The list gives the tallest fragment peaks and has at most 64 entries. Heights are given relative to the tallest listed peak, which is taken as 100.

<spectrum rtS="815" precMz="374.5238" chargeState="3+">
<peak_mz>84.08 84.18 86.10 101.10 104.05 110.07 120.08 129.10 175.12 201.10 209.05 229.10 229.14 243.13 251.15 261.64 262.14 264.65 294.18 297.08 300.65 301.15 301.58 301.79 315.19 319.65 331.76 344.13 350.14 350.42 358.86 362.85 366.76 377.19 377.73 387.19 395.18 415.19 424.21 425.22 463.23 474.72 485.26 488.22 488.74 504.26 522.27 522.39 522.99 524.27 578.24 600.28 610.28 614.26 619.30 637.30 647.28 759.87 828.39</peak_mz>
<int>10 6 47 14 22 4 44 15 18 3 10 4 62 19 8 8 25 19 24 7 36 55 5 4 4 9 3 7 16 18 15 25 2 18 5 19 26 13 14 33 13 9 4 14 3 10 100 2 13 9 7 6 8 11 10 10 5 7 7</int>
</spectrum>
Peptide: HLPHDPMFK
Assignment confidence: 0.99
Modified residues: none
Bond coverage: 6 of 8
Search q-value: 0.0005
Neutral mass: 1120.550 Da
Order taken from the database: H1-L2, P3-H4
Identified fragments: y2 294.18, y3 425.22, y4 522.27, y5 637.30, b2 251.15, b4 485.26, b4 2+ 243.13, b5 600.28, b5 2+ 300.65, b7 828.39, b8 2+ 488.22, y1-H2O 129.10, y4-H2O 504.26, y5-H2O 619.30, int PM 229.10, int DPM 344.13, int PHD 350.14, imm. K-NH3 84.08, imm. L/I 86.10, imm. M 104.05, imm. H 110.07, imm. F 120.08

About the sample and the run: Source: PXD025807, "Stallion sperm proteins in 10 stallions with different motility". Derived from Equus caballus. Sample details: material: spermatozoa; method: reversed-phase UHPLC, positive ESI, Q-TOF, auto MS/MS, label-free. Proteins were proteolysed with trypsin. Peptide fragmentation: CID.